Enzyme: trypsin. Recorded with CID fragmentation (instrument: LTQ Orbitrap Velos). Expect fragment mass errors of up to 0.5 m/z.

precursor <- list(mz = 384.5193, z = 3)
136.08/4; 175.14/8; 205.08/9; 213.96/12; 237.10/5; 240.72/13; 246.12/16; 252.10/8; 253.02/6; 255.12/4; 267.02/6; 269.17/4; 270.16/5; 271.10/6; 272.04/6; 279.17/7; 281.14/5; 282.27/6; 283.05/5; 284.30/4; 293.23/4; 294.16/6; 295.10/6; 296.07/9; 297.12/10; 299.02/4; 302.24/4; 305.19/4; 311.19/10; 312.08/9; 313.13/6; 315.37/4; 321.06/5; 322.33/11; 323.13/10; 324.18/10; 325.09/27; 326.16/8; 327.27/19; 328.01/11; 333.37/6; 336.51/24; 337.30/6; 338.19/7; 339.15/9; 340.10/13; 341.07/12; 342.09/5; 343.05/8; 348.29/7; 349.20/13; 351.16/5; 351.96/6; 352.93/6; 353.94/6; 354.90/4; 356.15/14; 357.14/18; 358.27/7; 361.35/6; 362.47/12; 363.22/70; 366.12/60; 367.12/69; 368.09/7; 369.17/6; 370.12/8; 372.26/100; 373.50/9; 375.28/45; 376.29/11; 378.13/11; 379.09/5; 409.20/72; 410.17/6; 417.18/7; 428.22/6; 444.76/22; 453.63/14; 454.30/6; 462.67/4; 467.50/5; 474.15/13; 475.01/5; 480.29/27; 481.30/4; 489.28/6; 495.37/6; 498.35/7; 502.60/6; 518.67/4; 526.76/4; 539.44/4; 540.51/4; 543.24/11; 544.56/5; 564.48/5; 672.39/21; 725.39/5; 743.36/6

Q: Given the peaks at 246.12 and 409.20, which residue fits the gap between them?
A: With a residue mass of 163.06, tyrosine (Y) matches the gap of 163.08.

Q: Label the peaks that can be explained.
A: 175.14: y1 | 246.12: y2 | 409.20: y3 | 205.08: y3^2 | 480.29: y4 | 240.72: y4^2 | 357.14: b3 | 428.22: b4 | 543.24: b5 | 672.39: b6 | 743.36: b7 | 372.26: b7^2 | 339.15: b3-H2O | 340.10: b3-NH3 | 444.76: b8-H2O^2 | 453.63: b8^2 or y8-H2O^2 | 136.08: immonium Y | 481.30: y4+i

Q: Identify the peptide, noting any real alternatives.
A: RAEADEAYAR [near certain]

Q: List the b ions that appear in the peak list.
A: b3, b4, b5, b6 and b7.

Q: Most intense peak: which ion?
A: m/z 372.26, ion b7^2, the first 7 residues (RAEADEA), charge 2+.

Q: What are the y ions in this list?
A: y1, y2, y3 and y4.

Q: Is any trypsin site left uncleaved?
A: 1, after R1.